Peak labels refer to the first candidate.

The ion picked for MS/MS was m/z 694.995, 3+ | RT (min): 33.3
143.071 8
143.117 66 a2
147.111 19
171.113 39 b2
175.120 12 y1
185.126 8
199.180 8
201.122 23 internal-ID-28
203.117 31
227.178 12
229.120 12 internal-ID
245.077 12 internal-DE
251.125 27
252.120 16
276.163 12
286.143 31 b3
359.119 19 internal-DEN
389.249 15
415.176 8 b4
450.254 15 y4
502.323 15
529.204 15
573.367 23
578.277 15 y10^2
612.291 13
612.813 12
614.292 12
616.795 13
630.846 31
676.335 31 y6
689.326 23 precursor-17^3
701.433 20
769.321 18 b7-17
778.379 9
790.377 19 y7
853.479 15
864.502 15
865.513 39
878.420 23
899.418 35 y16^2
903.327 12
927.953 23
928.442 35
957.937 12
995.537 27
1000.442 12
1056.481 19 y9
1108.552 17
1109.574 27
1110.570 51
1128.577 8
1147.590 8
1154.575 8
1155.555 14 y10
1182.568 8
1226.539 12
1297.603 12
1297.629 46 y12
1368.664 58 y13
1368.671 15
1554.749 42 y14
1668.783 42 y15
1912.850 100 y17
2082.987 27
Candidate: GIDENWAAAVEHNPEGFAR
Certainty: 0.99
Modified residues: none
Formula: C91H131N27O30
Monoisotopic mass: 2081.9555 Da
Share of listed intensity explained: 49%
From protein: DNA damage-inducible protein (CEY00_Acc33419, A0A2R6P587)
Location: 175-193
Organism: Actinidia chinensis
Order not fixed by the main ion series: G1-I2, E11-H12, P14-E15, G16-A18

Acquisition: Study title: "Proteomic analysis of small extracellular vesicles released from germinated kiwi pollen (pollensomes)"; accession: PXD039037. The specimen is from Actinidia chinensis. Extracellular vesicles (pollensomes) were isolated from the medium of kiwi pollen germinated in vitro and profiled by proteomics. The aim was to characterise the vesicle proteome and its markers such as ALIX homolog. The sample: material: extracellular vesicles from pollen; treatment: germinated pollen; medium: germination medium (10% sucrose, boric acid, calcium nitrate). Digestion was done with trypsin. Spectrometer: TripleTOF 6600.